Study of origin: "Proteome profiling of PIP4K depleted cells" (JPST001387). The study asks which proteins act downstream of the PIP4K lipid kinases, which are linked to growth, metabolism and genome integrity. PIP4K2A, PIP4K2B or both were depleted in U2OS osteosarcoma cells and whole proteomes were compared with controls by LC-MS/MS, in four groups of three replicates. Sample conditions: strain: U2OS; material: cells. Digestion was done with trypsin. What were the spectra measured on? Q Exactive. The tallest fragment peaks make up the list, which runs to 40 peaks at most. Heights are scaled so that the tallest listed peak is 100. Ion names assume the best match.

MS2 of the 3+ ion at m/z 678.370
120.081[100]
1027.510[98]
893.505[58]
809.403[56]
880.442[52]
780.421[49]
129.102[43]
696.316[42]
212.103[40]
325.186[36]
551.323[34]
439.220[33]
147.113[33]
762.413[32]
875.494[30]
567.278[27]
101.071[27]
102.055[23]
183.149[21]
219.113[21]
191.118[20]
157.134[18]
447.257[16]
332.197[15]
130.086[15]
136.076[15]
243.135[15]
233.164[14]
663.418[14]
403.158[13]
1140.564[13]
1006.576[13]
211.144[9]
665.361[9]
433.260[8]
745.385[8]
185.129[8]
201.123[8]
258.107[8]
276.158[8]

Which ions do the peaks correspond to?
120.081: imm. F, 1027.510: y8, 893.505: b8, 809.403: y6, 880.442: y7, 780.421: b7, 129.102: y1-H2O, 696.316: y5, 212.103: internal-PN, 325.186: b6-NH3 2+, 551.323: b5-H2O, 439.220: y3, 147.113: y1, 762.413: b7-H2O, 875.494: b8-H2O, 567.278: y4, 101.071: imm. Q, 102.055: a1, 183.149: internal-PI-CO, 219.113: internal-FA, 191.118: internal-FA-CO, 157.134: internal-AI-CO, 447.257: b8 2+, 332.197: internal-IFA, 130.086: y1-NH3, 136.076: imm. Y, 243.135: internal-IE, 1006.576: b9, 211.144: internal-PI, 185.129: internal-AI, 258.107: internal-EQ, 276.158: y2

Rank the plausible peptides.
ETKPIPNLIFAIEQYEK (very strong)

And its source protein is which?
Fanconi anemia group I protein (FANCI, Q9NVI1), residues 1246 to 1262.

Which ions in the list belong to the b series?
b7, b8 and b9.

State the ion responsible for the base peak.
That peak, m/z 120.081, is imm. F: the immonium ion of phenylalanine.